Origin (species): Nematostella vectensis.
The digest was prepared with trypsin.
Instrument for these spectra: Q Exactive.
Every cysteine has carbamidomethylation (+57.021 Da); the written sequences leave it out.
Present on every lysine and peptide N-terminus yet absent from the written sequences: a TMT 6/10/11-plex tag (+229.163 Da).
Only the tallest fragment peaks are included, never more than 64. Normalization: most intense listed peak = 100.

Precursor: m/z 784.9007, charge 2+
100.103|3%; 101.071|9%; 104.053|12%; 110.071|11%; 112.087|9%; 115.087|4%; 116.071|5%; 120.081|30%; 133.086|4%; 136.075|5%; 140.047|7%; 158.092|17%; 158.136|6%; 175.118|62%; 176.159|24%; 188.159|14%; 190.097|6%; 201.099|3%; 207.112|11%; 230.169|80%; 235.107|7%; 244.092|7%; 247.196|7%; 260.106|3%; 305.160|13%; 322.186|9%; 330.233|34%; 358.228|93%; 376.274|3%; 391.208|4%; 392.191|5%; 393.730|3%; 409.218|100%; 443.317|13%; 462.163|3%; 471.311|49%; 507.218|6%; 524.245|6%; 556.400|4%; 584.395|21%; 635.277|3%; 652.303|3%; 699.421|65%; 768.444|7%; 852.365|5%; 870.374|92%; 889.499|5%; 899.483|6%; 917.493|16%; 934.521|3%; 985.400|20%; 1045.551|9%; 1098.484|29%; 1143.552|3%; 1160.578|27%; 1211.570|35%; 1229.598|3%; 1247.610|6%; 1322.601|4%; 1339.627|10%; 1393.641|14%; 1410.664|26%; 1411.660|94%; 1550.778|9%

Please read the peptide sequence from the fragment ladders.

The precursor ion (m/z 784.9007, charge 2+) has a neutral mass of 1567.787 Da.

y series | from C-terminus | start H2O + H+ (19.018):
y1 175.118: +156.100 = R
y2 322.186: +147.068 = F
y3 409.218: +87.032 = S
y4 524.245: +115.027 = D
y5 652.303: +128.058 = Q
y7 870.374: +218.071 = a gap that could be A + M(+15.99), or M + S
y8 985.400: +115.026 = D
y9 1098.484: +113.084 = L/I
y10 1211.570: +113.086 = L/I
How far from the last y ion to MH+? 357.22 = Q with the terminal +229.16

With a proton (1.007) as the starting point, the b ladder from the N-terminus reads:
b1 358.228: +357.221 = Q with the terminal +229.16
b2 471.311: +113.083 = L/I
b3 584.395: +113.084 = L/I
b4 699.421: +115.026 = D
b6 917.493: +218.072 = a gap that could be A + M(+15.99), or M + S
b7 1045.551: +128.058 = Q
b8 1160.578: +115.027 = D
b9 1247.610: +87.032 = S
Interval from the last b ion to the full peptide (MH+ less H2O): 303.17 = a gap that could be F + R

Putting the steps together: QLLD(218.072 Da)QDSFR. This is not a full sequence. Read L as L or I.

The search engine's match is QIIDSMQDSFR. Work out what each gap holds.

218.072 = SM (calculated 218.073)
Its calculated mass is 1567.787 Da, and the precursor gives 1567.787.

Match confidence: near certain, 99%
Fragment matches:
101.071	immonium Q
104.053	immonium M
112.087	immonium R-NH3
120.081	immonium F
158.092	y1-NH3
175.118	y1
207.112	int. SF-CO
230.169	cleaved tag
235.107	int. SF
244.092	int. QD
260.106	int. MQ
305.160	y2-NH3
322.186	y2
330.233	a1
358.228	b1
391.208	y3-H2O
392.191	y3-NH3
409.218	y3
443.317	a2
462.163	int. DSMQ
471.311	b2
507.218	y4-NH3
524.245	y4
556.400	a3
584.395	b3
635.277	y5-NH3
652.303	y5
699.421	b4
768.444	b5-H2O
852.365	y7-H2O
870.374	y7
889.499	a6
899.483	b6-H2O
917.493	b6
985.400	y8
1045.551	b7
1098.484	y9
1143.552	b8-NH3
1160.578	b8
1211.570	y10
1229.598	b9-H2O
1247.610	b9